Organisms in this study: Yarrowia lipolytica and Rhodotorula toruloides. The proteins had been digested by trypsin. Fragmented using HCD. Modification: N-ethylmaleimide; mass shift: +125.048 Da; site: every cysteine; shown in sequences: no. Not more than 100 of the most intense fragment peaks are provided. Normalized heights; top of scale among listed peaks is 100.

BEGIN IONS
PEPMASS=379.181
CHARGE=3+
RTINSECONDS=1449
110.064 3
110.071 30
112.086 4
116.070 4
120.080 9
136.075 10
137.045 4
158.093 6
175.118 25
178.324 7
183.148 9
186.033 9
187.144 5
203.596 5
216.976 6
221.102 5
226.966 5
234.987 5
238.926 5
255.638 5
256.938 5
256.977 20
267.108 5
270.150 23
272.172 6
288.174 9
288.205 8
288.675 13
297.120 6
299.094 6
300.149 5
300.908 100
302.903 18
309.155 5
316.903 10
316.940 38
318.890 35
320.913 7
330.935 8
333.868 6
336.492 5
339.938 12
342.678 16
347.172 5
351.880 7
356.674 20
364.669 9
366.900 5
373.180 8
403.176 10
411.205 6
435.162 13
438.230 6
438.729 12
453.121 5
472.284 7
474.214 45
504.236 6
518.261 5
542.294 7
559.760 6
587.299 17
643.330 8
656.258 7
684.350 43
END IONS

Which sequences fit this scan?
QGEHPIACR (99%)

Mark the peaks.
110.071,imm. H
112.086,imm. R-NH3
158.093,a2
175.118,y1
297.120,b3-H2O
342.678,y5^2
373.180,prec-H2O^3
403.176,y2
411.205,y6^2
435.162,b4-NH3
474.214,y3
504.236,y8^2
587.299,y4
684.350,y5

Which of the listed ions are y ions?
y1, y2, y3, y4, y5, y6 and y8.

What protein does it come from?
RHTO0S10e01926g1_1 (RHTO0S_10e01926g, A0A061B4H9, Rhodotorula toruloides), residues 554 to 562 (not unique: other genes encoding it, 3).